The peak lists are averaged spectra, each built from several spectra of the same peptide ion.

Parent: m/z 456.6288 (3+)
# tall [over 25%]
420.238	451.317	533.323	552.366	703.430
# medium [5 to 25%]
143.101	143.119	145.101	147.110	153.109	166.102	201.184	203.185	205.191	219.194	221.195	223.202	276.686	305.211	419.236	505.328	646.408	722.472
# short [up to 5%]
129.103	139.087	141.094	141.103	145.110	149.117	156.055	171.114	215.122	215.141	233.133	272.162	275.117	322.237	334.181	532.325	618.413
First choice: [+304.2054]-DLLGITK[+304.2054]
Conf.: 0.99
Theoretical neutral mass: 1366.8645 Da; Intensity explained: 71%; Protein: DNA-directed RNA polymerase subunit beta' (rpoC, P0A8T7); Taxon: Escherichia coli; Order not shown by the fragments: none
Identified fragments: 143.119 (internal LG-CO), 171.114 (internal LG), 215.141 (internal IT), 272.162 (internal GIT), 276.686 (y2++), 305.211 (whole tag), 420.238 (b1), 451.317 (y1), 505.328 (a2), 533.323 (b2), 552.366 (y2), 618.413 (a3), 646.408 (b3), 703.430 (b4), 722.472 (y4)

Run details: Biological source: Escherichia coli. For these spectra the fragmentation method was HCD.